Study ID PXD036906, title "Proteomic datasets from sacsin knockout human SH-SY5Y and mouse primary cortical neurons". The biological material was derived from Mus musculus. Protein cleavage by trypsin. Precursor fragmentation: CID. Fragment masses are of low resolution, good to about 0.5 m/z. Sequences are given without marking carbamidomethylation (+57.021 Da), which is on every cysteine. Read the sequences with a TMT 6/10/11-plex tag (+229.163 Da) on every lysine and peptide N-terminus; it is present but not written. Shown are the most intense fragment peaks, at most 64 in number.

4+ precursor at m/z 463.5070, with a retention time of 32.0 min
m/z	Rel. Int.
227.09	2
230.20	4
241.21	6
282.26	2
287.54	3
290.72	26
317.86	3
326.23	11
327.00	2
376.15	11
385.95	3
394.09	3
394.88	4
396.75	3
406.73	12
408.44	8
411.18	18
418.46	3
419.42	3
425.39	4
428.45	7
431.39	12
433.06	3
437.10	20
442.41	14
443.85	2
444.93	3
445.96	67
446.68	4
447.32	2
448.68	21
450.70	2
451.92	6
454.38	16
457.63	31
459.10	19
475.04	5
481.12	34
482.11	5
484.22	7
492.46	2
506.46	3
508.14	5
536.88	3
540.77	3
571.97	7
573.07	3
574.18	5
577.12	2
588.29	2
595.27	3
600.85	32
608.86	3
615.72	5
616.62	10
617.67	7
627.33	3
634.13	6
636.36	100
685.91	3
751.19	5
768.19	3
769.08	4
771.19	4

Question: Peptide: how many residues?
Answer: 14 residues in total.

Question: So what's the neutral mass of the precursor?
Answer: It comes to 1849.999 Da, via (m/z − 1.00728) × 4.

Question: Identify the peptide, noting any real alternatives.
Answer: NHVAGQMLHGGGSK
Match probability: 0.99

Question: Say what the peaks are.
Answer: 376.15 y1, 442.41 y7²⁺, 600.85 y10²⁺, 636.36 y11²⁺, 457.63 y12³⁺, 481.12 b2, 290.72 b3²⁺, 326.23 b4²⁺, 406.73 b9³⁺, 459.10 prec-H2O⁴⁺, 482.11 b2 isotope

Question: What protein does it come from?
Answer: Carnitine O-acetyltransferase (Crat, P47934), residues 302 to 315.

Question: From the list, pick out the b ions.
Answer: b2, b3, b4 and b9.

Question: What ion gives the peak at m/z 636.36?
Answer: The peak at m/z 636.36 belongs to y11²⁺, i.e. the last 11 residues (AGQMLHGGGSK), charge 2+.